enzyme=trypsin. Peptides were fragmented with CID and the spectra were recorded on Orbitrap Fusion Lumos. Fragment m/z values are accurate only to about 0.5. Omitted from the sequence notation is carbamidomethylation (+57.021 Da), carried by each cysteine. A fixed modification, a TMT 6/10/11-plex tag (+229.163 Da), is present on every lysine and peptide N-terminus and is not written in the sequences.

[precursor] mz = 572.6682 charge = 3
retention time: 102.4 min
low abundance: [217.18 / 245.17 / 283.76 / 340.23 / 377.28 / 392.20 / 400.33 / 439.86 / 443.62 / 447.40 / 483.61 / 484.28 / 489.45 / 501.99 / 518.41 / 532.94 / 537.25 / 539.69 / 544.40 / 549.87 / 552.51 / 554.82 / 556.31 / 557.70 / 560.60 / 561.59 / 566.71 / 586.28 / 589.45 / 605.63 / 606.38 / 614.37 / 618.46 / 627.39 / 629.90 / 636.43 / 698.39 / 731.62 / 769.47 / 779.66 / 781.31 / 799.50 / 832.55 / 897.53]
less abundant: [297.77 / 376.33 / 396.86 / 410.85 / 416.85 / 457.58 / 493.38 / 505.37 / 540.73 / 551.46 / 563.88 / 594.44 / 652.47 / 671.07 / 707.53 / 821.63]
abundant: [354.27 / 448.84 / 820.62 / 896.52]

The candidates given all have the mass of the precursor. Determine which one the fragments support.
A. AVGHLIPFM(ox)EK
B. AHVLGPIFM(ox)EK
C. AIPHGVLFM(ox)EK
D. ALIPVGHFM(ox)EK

Answer A: AVGHLIPFM(ox)EK.

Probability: 0.99
Matched peaks:
297.77	b4++
354.27	b5++
376.33	y1
377.28	y1 isotope
400.33	b2
410.85	b6++
448.84	y5++
505.37	y2
532.94	b8++
594.44	b4
606.38	b9++
652.47	y3
671.07	b10++
707.53	b5
799.50	y4
820.62	b6
821.63	b6 isotope
896.52	y5
897.53	y5 isotope